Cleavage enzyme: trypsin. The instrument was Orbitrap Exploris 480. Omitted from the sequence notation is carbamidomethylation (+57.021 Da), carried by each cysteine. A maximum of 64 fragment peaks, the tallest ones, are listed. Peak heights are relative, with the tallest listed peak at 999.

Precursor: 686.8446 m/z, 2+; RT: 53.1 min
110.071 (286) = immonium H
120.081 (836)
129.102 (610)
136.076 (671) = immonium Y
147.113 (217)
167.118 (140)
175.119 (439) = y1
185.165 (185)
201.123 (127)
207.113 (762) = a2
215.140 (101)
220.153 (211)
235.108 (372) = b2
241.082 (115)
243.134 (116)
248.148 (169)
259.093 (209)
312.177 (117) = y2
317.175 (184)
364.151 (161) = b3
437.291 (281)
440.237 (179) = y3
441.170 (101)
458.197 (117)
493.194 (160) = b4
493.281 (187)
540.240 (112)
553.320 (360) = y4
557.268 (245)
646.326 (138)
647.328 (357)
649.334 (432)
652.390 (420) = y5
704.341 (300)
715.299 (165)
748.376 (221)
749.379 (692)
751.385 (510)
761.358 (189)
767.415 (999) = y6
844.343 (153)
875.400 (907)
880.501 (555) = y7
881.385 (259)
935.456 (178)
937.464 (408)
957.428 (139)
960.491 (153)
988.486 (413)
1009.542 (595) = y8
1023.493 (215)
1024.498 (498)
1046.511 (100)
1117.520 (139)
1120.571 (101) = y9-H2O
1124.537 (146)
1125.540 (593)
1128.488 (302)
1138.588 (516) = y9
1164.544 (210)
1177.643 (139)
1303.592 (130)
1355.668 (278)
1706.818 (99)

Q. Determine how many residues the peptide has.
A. 11 residues.

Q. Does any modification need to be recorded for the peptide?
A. No, none.

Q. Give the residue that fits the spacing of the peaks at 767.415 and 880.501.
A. The peaks are 113.086 apart, matching leucine or isoleucine (L/I) with residue mass 113.084.

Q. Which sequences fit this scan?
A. AYEEIDVLQHR 0.99

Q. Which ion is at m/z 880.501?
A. m/z 880.501 = y7; the last 7 residues (IDVLQHR), charge 1+.

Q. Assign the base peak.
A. m/z: 767.415 | Ion: y6 | Description: the last 6 residues (DVLQHR), charge 1+

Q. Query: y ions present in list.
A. y1, y2, y3, y4, y5, y6, y7, y8 and y9.